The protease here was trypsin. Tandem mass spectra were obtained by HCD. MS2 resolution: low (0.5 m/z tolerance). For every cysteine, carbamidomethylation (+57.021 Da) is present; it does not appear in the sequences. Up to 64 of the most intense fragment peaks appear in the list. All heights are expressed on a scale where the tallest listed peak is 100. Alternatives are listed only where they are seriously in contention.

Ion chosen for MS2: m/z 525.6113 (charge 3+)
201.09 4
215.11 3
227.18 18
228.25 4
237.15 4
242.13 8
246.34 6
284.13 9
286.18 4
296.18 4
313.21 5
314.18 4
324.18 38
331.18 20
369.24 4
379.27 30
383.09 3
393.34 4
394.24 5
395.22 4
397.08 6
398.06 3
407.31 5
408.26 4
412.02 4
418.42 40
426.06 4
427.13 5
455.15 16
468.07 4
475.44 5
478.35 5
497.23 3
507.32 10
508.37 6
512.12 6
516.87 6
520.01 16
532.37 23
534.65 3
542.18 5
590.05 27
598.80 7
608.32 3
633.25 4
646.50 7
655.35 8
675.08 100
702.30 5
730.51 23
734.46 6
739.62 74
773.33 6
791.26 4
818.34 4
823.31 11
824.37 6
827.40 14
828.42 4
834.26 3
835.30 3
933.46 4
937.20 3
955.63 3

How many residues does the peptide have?
13 residues.

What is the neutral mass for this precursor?
Using (m/z − 1.00728) × 3, the mass is 1573.812 Da.

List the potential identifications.
1) PEGLDIDYLLDRR 99%

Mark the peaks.
y11^2 = 675.08 | y12^2 = 739.62 | y6^2 = 418.42 | b4-18 = 379.27 | y9^2 = 590.05 | y8^2 = 532.37 | y12-18^2 = 730.51 | y2 = 331.18 | b2 = 227.18 | precursor-18^3 = 520.01 | b3 = 284.13 | y5-17 = 655.35 | y10^2 = 646.50 | b5 = 512.12 | b4 = 397.08

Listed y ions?
y2, y6, y8, y9, y10, y11 and y12.

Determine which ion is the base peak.
m/z 675.08, ion y11^2, the last 11 residues (GLDIDYLLDRR), charge 2+.

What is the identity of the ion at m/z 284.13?
m/z 284.13 is labelled b3, which refers to the first 3 residues (PEG), charge 1+.